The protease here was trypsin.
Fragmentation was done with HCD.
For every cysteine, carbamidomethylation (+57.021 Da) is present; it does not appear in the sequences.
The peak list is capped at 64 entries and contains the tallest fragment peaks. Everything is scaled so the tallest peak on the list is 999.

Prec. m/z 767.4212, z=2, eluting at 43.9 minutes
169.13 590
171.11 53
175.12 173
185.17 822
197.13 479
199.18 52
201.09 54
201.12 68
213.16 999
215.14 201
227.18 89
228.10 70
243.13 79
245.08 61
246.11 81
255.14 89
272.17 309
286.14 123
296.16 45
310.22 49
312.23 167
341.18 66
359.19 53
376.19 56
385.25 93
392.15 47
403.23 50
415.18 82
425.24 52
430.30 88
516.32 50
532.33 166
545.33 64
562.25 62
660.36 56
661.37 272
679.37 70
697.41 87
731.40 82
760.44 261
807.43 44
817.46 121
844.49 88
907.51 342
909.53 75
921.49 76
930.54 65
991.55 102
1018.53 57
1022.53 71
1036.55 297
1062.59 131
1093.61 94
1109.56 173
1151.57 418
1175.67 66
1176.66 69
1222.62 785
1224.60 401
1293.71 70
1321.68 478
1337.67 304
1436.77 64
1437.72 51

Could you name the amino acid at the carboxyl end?
Arginine (R).

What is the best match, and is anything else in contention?
VLVADEFVEFLPR - 0.99

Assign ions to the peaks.
171.11: int VA
175.12: y(1)
185.17: a(2)
213.16: b(2)
245.08: int DE
255.14: y(2)-NH3
272.17: y(2)
286.14: int VAD
312.23: b(3)
376.19: int EFV
385.25: y(3)
392.15: int DEF
415.18: int VADE
532.33: y(4)
661.37: y(5)
760.44: y(6)
907.51: y(7)
1018.53: y(8)-H2O
1036.55: y(8)
1151.57: y(9)
1222.62: y(10)
1321.68: y(11)

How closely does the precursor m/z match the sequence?
A theoretical m/z of 767.4192 puts the error at +2.6 ppm.

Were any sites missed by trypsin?
No missed cleavages.

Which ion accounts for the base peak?
The signal at m/z 213.16 corresponds to b(2), namely the first 2 residues (VL), charge 1+.

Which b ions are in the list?
b2 and b3.